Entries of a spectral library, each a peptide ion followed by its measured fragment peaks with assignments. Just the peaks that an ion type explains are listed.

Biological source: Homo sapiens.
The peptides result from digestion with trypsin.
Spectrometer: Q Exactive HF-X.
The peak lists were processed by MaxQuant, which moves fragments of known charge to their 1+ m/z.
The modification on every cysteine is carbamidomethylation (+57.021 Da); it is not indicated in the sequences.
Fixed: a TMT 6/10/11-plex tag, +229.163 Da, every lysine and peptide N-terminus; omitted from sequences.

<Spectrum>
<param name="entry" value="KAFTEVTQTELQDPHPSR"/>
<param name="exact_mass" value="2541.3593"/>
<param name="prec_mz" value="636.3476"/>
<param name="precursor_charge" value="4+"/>
<productMz>101.071 102.055 110.071 175.119 207.125 230.171 235.119 342.178 359.204 593.317 906.583 1007.630 1035.626 1106.699 1134.695 1217.732 1235.743 1345.791 1363.802 1446.838 1464.849 1576.880</productMz>
<relInt>11 9 11 16 8 49 21 10 49 100 11 12 90 9 60 30 40 9 24 23 9 9</relInt>
<label>"imm(Q)" "imm(E)" "imm(H)" "y1" "internal PH-CO" "whole tag" "internal PH" "y3-NH3" "y3" "y5" "b4" "a5" "b5" "a6" "b6" "b7-H2O" "b7" "b8-H2O" "b8" "b9-H2O" "b9" "b10-NH3"</label>
</Spectrum>
Est. probability: 0.99

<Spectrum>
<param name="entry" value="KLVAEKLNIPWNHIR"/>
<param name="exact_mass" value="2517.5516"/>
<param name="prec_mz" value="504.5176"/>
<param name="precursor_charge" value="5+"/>
<productMz>110.072 175.119 230.171 252.110 288.204 425.263 522.280 539.306 559.435 587.430 672.519 700.514 708.361 725.386 771.588 799.583 805.413 822.439 870.620 999.663 1328.927 1356.922 1442.011 1470.006 1556.055 1584.049 1669.139 1697.134</productMz>
<relInt>5 7 13 4 4 6 4 14 2 2 2 6 3 8 3 9 5 19 7 6 14 48 12 27 22 100 11 9</relInt>
<label>"imm(H)" "y1" "whole tag" "internal NH" "y2" "y3" "y4-NH3" "y4" "a1" "b1" "a2" "b2" "y5-NH3" "y5" "a3" "b3" "y6-NH3" "y6" "b4" "b5" "a6" "b6" "a7" "b7" "a8" "b8" "a9" "b9"</label>
</Spectrum>
Est. probability: 0.99